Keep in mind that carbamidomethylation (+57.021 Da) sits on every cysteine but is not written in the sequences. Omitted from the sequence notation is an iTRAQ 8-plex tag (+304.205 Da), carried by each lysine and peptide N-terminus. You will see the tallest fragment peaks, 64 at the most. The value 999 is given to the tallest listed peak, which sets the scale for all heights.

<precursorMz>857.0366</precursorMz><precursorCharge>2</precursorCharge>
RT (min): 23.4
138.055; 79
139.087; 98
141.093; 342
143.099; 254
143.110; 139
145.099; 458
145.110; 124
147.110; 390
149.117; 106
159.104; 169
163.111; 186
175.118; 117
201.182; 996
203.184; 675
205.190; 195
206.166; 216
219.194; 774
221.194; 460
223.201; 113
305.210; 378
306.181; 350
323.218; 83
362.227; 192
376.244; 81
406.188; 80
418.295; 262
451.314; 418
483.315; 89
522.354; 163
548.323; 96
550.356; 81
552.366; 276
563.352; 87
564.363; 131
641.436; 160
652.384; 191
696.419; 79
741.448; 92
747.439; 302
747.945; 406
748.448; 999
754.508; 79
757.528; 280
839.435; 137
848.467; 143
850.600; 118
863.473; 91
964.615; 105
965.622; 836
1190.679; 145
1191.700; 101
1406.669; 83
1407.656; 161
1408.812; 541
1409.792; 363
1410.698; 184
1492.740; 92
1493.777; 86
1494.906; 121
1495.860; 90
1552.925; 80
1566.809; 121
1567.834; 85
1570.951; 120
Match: IKDPEAK, strong, 95%
Formula: C56[13C]21H133N18[15N]3O21; Calculated mass: 1712.0600 Da; Share of listed intensity explained: 22%; Precursor neutral mass: 1712.059 Da; Order not fixed by the main ion series: P4-E5
Fragment assignments:
ion	m/z
y1	451.314
y2	522.354
y4	748.448
y5	863.473
b1	418.295
b2	850.600
b3	965.622
cleaved tag	305.210

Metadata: Species sampled: Penaeus vannamei. Experimental condition: material: hepatopancreas; treatment: white spot syndrome virus infection; time: 12 h post infection. The peptides result from digestion with trypsin. Acquisition instrument: Q Exactive HF.